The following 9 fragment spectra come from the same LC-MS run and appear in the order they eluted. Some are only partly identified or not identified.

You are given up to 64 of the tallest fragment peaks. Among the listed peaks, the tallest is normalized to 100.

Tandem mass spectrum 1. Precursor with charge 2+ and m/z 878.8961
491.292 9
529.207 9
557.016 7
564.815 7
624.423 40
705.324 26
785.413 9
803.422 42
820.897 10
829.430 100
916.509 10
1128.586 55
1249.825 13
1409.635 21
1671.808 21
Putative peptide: LTS[Phospho]SC[Carbamidomethyl]PDLPSQTDKK
Est. probability: 0.35
Could also be: LT[Phospho]SSC[Carbamidomethyl]PDLPSQTDKK 0.25; LTSS[Phospho]C[Carbamidomethyl]PDLPSQTDKK 0.25
Protein: Syntaxin-17 (STX17, P56962)
Annotation (top candidate): 491.292 is y4, 785.413 is y7-18, 803.422 is y7, 916.509 is y8, 1128.586 is y10

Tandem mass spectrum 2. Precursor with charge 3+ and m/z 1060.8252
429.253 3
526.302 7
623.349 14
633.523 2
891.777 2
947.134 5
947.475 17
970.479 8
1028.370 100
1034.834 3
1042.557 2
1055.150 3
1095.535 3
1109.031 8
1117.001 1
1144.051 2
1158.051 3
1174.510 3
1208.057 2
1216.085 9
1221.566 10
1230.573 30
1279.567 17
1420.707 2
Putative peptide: SSS[Phospho]PAGETEGDREPQARPGEGTAPLPPPGQK
Est. probability: 0.25
Could also be: SSSPAGETEGDREPQARPGEGT[Phospho]APLPPPGQK 0.20; SS[Phospho]SPAGETEGDREPQARPGEGTAPLPPPGQK 0.05; S[Phospho]SSPAGETEGDREPQARPGEGTAPLPPPGQK 0.05
Annotation (top candidate): 429.253 is y4, 526.302 is y5, 623.349 is y6, 1055.150 is prec-17^3, 1174.510 is b23^2, 1230.573 is b25-98^2, 1279.567 is b25^2

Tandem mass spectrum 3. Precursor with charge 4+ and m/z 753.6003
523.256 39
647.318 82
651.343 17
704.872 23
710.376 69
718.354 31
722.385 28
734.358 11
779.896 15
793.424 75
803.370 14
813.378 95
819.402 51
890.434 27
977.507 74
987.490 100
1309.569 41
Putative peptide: AAKPGPAEAPSPTAS[Phospho]PSGDASPPATAPYDPR
Est. probability: 0.40
Could also be: AAKPGPAEAPSPTASPSGDAS[Phospho]PPATAPYDPR 0.35; AAKPGPAEAPSPTASPS[Phospho]GDASPPATAPYDPR 0.05; AAKPGPAEAPSPT[Phospho]ASPSGDASPPATAPYDPR 0.05
Protein: Zinc finger CCCH domain-containing protein 4 (ZC3H4, Q9UPT8)
Annotation (top candidate): 523.256 is int PGPAEA, 647.318 is y5, 718.354 is y6, 722.385 is b8, 793.424 is b9, 819.402 is y7, 890.434 is y8, 977.507 is b11, 987.490 is y9

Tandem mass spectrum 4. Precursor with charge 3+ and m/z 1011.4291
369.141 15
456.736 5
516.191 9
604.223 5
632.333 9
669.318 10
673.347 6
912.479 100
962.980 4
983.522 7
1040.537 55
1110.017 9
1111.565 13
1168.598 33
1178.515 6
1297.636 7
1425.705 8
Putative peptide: [Acetyl]-AESGESGGPPGSQDS[Phospho]AAGAEGAGAPAAAASAEPK
Est. probability: 0.35
Could also be: [Acetyl]-AESGESGGPPGS[Phospho]QDSAAGAEGAGAPAAAASAEPK 0.35; [Acetyl]-AES[Phospho]GESGGPPGSQDSAAGAEGAGAPAAAASAEPK 0.10; [Acetyl]-AESGES[Phospho]GGPPGSQDSAAGAEGAGAPAAAASAEPK 0.10
Protein: Ubiquilin-1 (UBQLN1, Q9UMX0)
Annotation (top candidate): 369.141 is b4-18, 456.736 is y10^2, 516.191 is b5, 673.347 is y7, 912.479 is y10, 983.522 is y11, 1040.537 is y12, 1111.565 is y13, 1168.598 is y14, 1178.515 is y27-17^2, 1297.636 is y15, 1425.705 is y17

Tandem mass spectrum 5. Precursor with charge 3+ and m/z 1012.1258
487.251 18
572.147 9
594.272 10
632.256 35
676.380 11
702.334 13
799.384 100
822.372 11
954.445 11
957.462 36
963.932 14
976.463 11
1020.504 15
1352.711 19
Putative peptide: IYISNTFS[Phospho]PSKAEGDSAGTAGTPGGTPAGDK
Est. probability: 0.30
Could also be: IYISNTFSPSKAEGDS[Phospho]AGTAGTPGGTPAGDK 0.10; IYISNTFSPS[Phospho]KAEGDSAGTAGTPGGTPAGDK 0.05; IYIS[Phospho]NTFSPSKAEGDSAGTAGTPGGTPAGDK 0.05
Annotation (top candidate): 487.251 is y5, 702.334 is y8, 799.384 is y9, 957.462 is y11

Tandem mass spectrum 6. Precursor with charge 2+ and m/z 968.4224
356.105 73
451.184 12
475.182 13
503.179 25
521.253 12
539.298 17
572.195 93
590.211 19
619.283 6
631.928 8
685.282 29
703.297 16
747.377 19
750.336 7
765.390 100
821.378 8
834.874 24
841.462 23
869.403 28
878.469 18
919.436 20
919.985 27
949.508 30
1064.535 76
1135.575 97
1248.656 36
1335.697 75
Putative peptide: [Acetyl]-S[Phospho]DEFSLADALPEHSPAK
Est. probability: 0.99
Could also be: nothing close
Error: +0.2 ppm; Intensity explained: 69%; Protein: MAPK-interacting and spindle-stabilizing protein-like (MAPK1IP1L, Q8NDC0); Stretches of unproven order: S1-F4, P11-E12, H13-K17
Annotation: 356.105 is b3-98, 503.179 is b4-98, 539.298 is y5, 590.211 is b5-98, 619.283 is int PEHSPA, 703.297 is b6-98, 747.377 is y7-18, 765.390 is y7, 878.469 is y8, 919.436 is prec-98^2, 949.508 is y9, 1064.535 is y10, 1135.575 is y11, 1248.656 is y12, 1335.697 is y13

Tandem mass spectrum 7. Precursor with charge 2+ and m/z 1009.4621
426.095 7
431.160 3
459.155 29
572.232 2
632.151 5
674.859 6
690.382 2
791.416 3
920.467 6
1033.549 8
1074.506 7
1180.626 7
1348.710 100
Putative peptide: [Acetyl]-SS[Phospho]EMLPAFIETSNVDKK
Est. probability: 0.55
Could also be: [Acetyl]-S[Phospho]SEMLPAFIETSNVDKK 0.45
Protein: tRNA methyltransferase 10 homolog A (TRMT10A, Q8TBZ6)
Annotation (top candidate): 426.095 is b3, 459.155 is b4-98, 572.232 is b5-98, 674.859 is y12^2, 690.382 is y6, 791.416 is y7, 920.467 is y8, 1033.549 is y9, 1180.626 is y10, 1348.710 is y12

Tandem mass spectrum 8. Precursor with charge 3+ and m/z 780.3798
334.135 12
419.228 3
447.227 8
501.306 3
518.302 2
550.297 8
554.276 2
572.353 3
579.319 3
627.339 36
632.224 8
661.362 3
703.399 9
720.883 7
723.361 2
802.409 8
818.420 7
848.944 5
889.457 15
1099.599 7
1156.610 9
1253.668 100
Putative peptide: TYS[Phospho]LVGQAWPGPLADMAPTRK
Est. probability: 0.60
Could also be: T[Phospho]YSLVGQAWPGPLADMAPTRK 0.35
Protein: Linker for activation of T-cells family member 2 (LAT2, Q9GZY6)
Annotation (top candidate): 334.135 is b3-98, 447.227 is b4-98, 501.306 is y4, 550.297 is y10^2, 572.353 is y5, 627.339 is y12^2, 703.399 is y6, 802.409 is b8-98, 818.420 is y7, 889.457 is y8, 1099.599 is y10, 1156.610 is y11, 1253.668 is y12

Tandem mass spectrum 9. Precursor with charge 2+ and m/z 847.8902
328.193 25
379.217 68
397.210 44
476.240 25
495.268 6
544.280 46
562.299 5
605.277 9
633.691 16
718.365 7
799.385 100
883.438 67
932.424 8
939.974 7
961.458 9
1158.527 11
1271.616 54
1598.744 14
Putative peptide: T[Phospho]PLGRIDQENNETK
Est. probability: 0.60
Could also be: nothing close
Annotation: 605.277 is b5, 718.365 is b6, 961.458 is b8

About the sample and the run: Origin (species): Homo sapiens. Conditions of this sample: strain: HL-60; material: acute myeloid leukaemia cell line cells; health: acute myeloid leukaemia; treatment: cytarabine; dose: 2 µM; time: 6 h; extract: phosphopeptide enrichment (TiO2). The protein sample was treated with trypsin for digestion. The experiment used Q Exactive as its mass spectrometer.